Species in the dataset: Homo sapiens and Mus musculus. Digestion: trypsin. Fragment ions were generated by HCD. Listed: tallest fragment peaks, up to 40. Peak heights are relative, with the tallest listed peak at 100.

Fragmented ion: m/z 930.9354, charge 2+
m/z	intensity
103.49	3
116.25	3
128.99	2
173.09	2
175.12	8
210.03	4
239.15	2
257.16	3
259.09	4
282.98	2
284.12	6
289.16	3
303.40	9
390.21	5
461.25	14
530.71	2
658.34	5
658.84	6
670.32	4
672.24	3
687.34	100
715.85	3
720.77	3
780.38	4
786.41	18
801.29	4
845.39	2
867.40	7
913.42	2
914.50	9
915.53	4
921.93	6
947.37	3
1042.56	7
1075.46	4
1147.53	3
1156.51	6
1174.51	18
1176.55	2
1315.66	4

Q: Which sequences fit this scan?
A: ATEEDGSEQKVPEATNR (99%)

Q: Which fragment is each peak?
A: 173.09 = b2, 175.12 = y1, 257.16 = int QK, 259.09 = int EE, 284.12 = b3-H2O, 289.16 = y2, 390.21 = y3, 461.25 = y4, 658.34 = y12++, 658.84 = y12++ isotope, 670.32 = y6-NH3, 672.24 = b7-H2O, 687.34 = y6, 715.85 = y13++, 780.38 = y14++, 786.41 = y7, 801.29 = b8-H2O, 914.50 = y8, 921.93 = precursor-H2O++, 947.37 = b9, 1042.56 = y9, 1075.46 = b10, 1156.51 = b11-H2O, 1174.51 = b11, 1315.66 = y12

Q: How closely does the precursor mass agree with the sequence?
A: A theoretical m/z of 930.9321 puts the error at +3.5 ppm.